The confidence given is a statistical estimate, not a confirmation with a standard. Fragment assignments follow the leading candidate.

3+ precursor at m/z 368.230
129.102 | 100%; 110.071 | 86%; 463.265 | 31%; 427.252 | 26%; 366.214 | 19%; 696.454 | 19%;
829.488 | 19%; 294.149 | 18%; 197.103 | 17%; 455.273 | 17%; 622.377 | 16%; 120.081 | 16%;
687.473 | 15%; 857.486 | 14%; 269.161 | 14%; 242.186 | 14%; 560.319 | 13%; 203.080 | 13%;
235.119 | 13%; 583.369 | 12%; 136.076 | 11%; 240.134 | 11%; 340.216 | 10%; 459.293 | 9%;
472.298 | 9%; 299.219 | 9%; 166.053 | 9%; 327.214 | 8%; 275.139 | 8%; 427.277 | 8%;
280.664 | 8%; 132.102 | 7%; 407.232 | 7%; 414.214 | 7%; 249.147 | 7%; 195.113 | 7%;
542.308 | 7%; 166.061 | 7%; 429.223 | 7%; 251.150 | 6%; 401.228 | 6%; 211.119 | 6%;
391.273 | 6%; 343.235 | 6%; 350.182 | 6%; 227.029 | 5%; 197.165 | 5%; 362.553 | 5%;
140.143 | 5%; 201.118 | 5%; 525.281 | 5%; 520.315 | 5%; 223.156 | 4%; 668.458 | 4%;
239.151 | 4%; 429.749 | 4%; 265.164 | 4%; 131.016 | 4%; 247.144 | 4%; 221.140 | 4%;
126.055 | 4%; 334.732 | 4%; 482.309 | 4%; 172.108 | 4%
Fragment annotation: 696.454 b6, 294.149 y2, 197.103 b2-NH3, 455.273 b4, 583.369 b5, 340.216 b6-NH3 2+, 299.219 a3, 166.053 y1, 327.214 b3, 427.277 a4, 407.232 y3, 343.235 y3-CH4SO, 362.553 parent-NH3 3+, 520.315 y4, 668.458 a6
ID: GRLQKLLKM[+15.9949], 99%
PTMs: oxidation on M9
Formula: C48H91N15O12S
Theoretical neutral mass: 1101.6692 Da
Bonds covered: 6 of 8
From protein: Thioredoxin reductase 1, cytoplasmic (TXNRD1, Q16881)
Residues: 143-151
Taxon: Homo sapiens
Order taken from the database: G1-L3
Another precursor seems to contribute: KYLHPPPHL/3 at m/z 367.88, with 132.102 y1, 269.161 y2, 366.214 y3, 463.265 y4, 542.308 b4, 560.319 y5

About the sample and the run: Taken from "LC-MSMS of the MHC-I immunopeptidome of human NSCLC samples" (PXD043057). Sample: Homo sapiens. Recorded for this sample: material: lung tumor tissue; clinical group: non-small cell lung carcinoma; extract: MHC class I immunoprecipitation (W6/32), eluted peptides. Note that the peptides were measured with no protease digestion. Analysis was carried out on orbitrap.